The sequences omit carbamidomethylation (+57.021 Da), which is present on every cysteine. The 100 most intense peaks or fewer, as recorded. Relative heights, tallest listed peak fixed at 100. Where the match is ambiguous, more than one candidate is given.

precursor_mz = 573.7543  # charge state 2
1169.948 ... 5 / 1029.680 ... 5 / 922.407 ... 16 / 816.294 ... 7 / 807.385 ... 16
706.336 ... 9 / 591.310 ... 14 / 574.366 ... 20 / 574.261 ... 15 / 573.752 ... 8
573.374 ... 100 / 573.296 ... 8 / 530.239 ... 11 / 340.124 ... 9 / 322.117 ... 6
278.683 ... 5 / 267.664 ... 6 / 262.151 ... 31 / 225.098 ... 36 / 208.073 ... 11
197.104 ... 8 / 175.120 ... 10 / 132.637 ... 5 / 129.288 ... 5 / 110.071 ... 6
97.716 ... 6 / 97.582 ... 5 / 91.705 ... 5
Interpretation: SHDTN[Deamidated]TIDSR
Assignment confidence: 0.99
Mods: deamidation on N5
Elemental formula: C44H71N15O21
Monoisotopic mass: 1145.4949 Da
Error: -0.7 ppm
Intensity explained: 47%
Cleavages seen: 7 of 9
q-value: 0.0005
Source protein: Probable quinol oxidase subunit 3 (qoxC, Q99V38)
Protein positions: 2-11
Organism: Staphylococcus aureus
Observed mass: 1145.494 Da
Order not fixed by the main ion series: T6-D8
Explained peaks:
m/z 110.07: imm H
m/z 175.12: y1
m/z 197.10: a2
m/z 225.10: b2
m/z 262.15: y2
m/z 322.12: b3-H2O
m/z 340.12: b3
m/z 530.24: y9(2+)
m/z 573.75: parent(2+)
m/z 591.31: y5
m/z 706.34: y6
m/z 807.39: y7
m/z 922.41: y8

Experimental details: The sample derives from Staphylococcus aureus. Cytoplasmic protein extracts from cells grown 6 h, trypsin digestion, label-free spectral count nanoLC-MS/MS (TripleTOF 5600 or Q Exactive), in triplicate. Sample details: material: cytoplasmic proteins; method: label-free nanoLC-MS/MS. Protease for the digest: trypsin.